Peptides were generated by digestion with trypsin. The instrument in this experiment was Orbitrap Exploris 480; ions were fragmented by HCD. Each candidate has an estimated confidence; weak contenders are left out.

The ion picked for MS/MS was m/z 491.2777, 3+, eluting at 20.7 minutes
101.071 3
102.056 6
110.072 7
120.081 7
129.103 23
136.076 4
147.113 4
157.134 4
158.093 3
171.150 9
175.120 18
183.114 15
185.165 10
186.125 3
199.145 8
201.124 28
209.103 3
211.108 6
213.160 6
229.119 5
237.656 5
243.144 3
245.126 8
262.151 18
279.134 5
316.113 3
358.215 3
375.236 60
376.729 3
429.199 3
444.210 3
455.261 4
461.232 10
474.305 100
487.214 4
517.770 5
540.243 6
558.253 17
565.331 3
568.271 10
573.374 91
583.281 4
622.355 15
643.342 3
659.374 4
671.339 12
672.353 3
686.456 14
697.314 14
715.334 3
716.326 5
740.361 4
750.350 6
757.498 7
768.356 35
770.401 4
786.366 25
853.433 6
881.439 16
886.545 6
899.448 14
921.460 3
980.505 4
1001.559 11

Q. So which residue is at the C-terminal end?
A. That is arginine (R).

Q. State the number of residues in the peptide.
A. It contains 14 residues.

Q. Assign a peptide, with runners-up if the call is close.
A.
#1 EVGGKDEAIVVISR | 0.99

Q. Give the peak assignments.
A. 175.120 y1, 262.151 y2, 375.236 y3, 474.305 y4, 237.656 y4^2, 573.374 y5, 686.456 y6, 757.498 y7, 886.545 y8, 1001.559 y9, 565.331 y10^2, 622.355 y12^2, 229.119 b2, 715.334 b7, 786.366 b8, 899.448 b9, 158.093 y1-NH3, 245.126 y2-NH3, 358.215 y3-NH3, 211.108 b2-H2O, 568.271 b6-H2O, 697.314 b7-H2O, 768.356 b8-H2O, 881.439 b9-H2O, 980.505 b10-H2O, 102.056 a1, 201.124 a2, 171.150 int VV-CO, 185.165 int IV-CO, 186.125 int GK, 199.145 int VV, 213.160 int IV, 243.144 int GGK, 316.113 int DEA, 429.199 int DEAI, 444.210 int KDEA

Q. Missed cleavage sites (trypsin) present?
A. The enzyme failed to cut after K5, giving a count of 1.

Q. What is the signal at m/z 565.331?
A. The ion y10^2 gives the peak at m/z 565.331; it corresponds to the last 10 residues (KDEAIVVISR), charge 2+.